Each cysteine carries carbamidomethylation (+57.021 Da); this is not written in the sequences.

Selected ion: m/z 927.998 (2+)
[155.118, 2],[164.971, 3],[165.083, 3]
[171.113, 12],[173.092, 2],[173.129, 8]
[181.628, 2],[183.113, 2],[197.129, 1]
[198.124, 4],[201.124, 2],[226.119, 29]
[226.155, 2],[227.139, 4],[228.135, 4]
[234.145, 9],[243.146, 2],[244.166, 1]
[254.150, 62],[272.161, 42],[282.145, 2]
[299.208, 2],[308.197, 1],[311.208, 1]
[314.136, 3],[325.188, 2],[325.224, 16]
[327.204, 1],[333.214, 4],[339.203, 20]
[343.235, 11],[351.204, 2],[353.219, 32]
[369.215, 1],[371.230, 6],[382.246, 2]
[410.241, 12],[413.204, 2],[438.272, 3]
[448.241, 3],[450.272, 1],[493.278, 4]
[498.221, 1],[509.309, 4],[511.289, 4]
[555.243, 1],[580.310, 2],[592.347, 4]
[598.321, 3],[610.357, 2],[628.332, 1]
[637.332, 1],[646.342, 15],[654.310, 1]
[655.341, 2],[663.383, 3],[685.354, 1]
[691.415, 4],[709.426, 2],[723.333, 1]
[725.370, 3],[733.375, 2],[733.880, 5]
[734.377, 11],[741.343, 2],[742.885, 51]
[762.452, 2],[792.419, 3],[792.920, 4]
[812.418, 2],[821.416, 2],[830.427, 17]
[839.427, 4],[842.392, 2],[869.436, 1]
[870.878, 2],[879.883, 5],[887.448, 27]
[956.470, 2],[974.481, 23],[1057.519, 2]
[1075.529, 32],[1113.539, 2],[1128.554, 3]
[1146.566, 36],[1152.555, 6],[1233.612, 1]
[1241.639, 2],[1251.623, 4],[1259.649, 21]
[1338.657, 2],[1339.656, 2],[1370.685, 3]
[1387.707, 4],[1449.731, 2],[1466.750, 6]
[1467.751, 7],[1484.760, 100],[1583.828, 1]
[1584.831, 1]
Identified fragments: 171.113 (b2); 173.092 (internal AT); 173.129 (internal TV-CO); 183.113 (internal TV-H2O); 197.129 (internal VP); 198.124 (internal PQ-CO); 201.124 (internal TV); 226.119 (internal PQ); 234.145 (y2); 244.166 (a3); 254.150 (b3-H2O); 272.161 (b3); 282.145 (internal PSP); 314.136 (internal PTD); 325.188 (internal VPQ); 333.214 (y3); 339.203 (internal PQL); 343.235 (a4); 353.219 (b4-H2O); 369.215 (internal ATVP); 371.230 (b4); 410.241 (internal PQLA); 413.204 (internal PTDV); 438.272 (internal VPQL); 448.241 (y4); 450.272 (b5-H2O); 498.221 (internal PSPTD); 511.289 (internal PQLAT); 598.321 (internal PQLATS); 628.332 (y6-H2O); 646.342 (y6); 685.354 (y14-H2O++); 691.415 (b7-H2O); 709.426 (b7); 733.375 (y7); 733.880 (y15-H2O++); 734.377 (y15-NH3++); 742.885 (y15++); 762.452 (b8-H2O); 792.419 (y16++); 792.920 (y16++ 13C); 812.418 (y8-H2O); 830.427 (y8); 869.436 (y9-H2O); 887.448 (y9); 956.470 (y10-H2O); 974.481 (y10); 1057.519 (y11-H2O); 1075.529 (y11); 1128.554 (y12-H2O); 1146.566 (y12); 1241.639 (y13-H2O); 1259.649 (y13); 1370.685 (y14-NH3); 1387.707 (y14); 1466.750 (y15-H2O); 1467.751 (y15-H2O 13C); 1484.760 (y15); 1583.828 (y16); 1584.831 (y16 13C)
Putative IDs:
#1 VATVPQLATSGPSPTDVSK	0.99
Mods: none
Monoisotopic mass: 1853.9735 Da
Explained intensity: 86%
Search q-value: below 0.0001

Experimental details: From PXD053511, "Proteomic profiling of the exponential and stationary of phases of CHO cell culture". Origin (species): Cricetulus griseus. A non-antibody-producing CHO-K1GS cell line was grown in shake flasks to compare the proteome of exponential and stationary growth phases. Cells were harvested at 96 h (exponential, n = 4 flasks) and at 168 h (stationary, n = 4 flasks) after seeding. The sample: strain: CHO-K1GS (non-antibody producing); material: cell pellet; medium: CD FortiCHO with 4 mM L-glutamine; treatment: cycloheximide before harvest; dose: 100 µg/ml for 5 min; time: 96 h (exponential phase). Proteins were proteolysed with trypsin. The fragmentation method was HCD, and the measurements were made on Orbitrap Eclipse.